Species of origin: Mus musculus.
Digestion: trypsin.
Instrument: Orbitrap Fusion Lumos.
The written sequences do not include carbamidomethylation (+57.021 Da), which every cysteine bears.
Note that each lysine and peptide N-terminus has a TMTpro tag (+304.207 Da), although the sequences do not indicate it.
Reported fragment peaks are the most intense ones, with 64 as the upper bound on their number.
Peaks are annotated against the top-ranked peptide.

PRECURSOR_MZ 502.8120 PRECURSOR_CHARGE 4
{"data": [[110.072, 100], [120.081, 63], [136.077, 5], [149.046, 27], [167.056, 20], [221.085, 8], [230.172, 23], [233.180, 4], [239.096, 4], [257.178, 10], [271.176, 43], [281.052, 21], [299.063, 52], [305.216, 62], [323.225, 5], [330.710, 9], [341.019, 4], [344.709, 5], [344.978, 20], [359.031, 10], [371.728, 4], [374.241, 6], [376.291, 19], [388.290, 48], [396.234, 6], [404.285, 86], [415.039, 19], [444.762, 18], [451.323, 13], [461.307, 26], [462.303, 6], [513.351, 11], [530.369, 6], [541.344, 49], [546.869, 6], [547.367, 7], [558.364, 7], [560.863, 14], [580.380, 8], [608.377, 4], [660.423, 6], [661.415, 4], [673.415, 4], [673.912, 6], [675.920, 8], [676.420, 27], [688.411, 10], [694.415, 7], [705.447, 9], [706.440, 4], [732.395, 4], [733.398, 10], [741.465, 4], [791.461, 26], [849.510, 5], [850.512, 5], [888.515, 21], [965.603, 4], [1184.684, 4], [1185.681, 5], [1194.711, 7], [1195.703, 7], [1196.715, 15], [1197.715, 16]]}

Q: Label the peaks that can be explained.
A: 694.415 = y3, 791.461 = y4, 396.234 = y4^2+, 888.515 = y5, 444.762 = y5^2+, 404.285 = b1, 541.344 = b2, 271.176 = b2^2+, 688.411 = b3, 344.709 = b3^2+, 560.863 = b4^2+, 374.241 = b4^3+, 376.291 = a1, 513.351 = a2, 660.423 = a3, 530.369 = internal KP, 580.380 = internal FK, 741.465 = internal PPKN, 110.072 = Imm-H, 120.081 = Imm-F, 305.216 = tag ion

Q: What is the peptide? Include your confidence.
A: {"VHFKPPKNE": "99%"}

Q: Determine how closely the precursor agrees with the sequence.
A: Error +5.1 ppm vs. calculated m/z 502.8095.

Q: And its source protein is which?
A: Protein MIX23 (Mix23, Q8R3Q6), residues 136 to 144.